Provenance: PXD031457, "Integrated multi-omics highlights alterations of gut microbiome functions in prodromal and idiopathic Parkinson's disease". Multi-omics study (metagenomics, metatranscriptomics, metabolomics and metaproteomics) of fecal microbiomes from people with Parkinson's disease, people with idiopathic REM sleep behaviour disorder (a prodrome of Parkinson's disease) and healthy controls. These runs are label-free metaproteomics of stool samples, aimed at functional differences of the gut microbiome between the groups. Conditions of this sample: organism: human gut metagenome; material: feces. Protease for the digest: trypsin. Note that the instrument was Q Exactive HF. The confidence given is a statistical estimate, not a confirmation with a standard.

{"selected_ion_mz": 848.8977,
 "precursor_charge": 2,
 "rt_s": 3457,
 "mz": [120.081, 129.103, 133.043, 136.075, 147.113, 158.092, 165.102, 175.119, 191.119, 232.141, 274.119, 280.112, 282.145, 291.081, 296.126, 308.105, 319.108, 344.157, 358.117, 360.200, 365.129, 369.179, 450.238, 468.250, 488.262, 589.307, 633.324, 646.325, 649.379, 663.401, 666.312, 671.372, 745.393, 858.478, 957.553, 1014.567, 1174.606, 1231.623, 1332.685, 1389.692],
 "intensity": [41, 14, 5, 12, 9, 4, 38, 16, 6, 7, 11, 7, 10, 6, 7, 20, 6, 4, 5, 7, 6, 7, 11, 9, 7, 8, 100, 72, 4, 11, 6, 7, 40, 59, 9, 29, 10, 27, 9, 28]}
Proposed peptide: FC(cam)GTGC(cam)GVLVGTQQGR 99%
Formula: C69H113N23O23S2
Calculated monoisotopic mass: 1695.7821 Da
Bond coverage: 14 of 15
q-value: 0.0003
Neutral mass: 1695.781 Da
Peak identities:
- 120.081: imm. F
- 133.043: imm. C(cam)
- 158.092: y1-NH3
- 175.119: y1
- 232.141: y2
- 280.112: a2
- 308.105: b2
- 319.108: int(C(cam)GT)
- 360.200: y3
- 365.129: b3
- 488.262: y4
- 589.307: y5
- 646.325: y6
- 745.393: y7
- 858.478: y8
- 957.553: y9
- 1014.567: y10
- 1174.606: y11
- 1231.623: y12
- 1332.685: y13
- 1389.692: y14